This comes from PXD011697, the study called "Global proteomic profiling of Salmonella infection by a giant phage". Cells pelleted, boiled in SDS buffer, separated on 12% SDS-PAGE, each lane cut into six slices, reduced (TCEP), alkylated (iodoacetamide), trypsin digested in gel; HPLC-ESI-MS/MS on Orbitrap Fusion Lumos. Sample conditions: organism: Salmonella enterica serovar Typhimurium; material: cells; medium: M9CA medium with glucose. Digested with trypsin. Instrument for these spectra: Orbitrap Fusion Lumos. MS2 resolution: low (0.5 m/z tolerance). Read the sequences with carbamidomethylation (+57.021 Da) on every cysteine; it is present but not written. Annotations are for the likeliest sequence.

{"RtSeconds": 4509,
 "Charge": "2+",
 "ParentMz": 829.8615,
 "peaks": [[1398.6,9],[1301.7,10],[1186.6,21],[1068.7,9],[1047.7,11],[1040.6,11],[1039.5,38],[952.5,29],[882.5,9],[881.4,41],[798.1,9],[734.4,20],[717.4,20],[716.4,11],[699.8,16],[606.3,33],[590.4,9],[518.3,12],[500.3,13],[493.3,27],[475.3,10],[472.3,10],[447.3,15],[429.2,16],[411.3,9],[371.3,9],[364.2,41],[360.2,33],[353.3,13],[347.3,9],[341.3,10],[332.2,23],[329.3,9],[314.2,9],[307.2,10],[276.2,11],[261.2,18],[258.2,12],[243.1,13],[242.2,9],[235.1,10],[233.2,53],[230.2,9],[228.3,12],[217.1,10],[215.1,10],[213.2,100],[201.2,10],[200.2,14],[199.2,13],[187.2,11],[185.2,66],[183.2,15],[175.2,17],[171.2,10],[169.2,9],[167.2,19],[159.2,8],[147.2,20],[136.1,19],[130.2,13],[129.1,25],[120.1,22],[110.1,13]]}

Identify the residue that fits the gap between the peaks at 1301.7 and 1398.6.
A difference of 96.9 is observed; it matches proline (P), residue mass 97.1.

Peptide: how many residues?
Length: 14 residues.

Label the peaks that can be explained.
147.2 = y1 | 307.2 = y2 | 364.2 = y3 | 493.3 = y4 | 606.3 = y5 | 734.4 = y6 | 881.4 = y7 | 952.5 = y8 | 1039.5 = y9 | 1186.6 = y10 | 1301.7 = y11 | 1398.6 = y12 | 699.8 = y12++ | 261.2 = b2 | 129.1 = y1-H2O | 716.4 = y6-H2O | 717.4 = y6-NH3 | 243.1 = b2-H2O | 233.2 = a2 | 120.1 = immonium F | 882.5 = y7 iso1 | 1040.6 = y9 iso1

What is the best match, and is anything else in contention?
EMPDFSAFQLEGCK
ID confidence: confident

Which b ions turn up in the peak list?
b2.

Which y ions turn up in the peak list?
y1, y2, y3, y4, y5, y6, y7, y8, y9, y10, y11 and y12.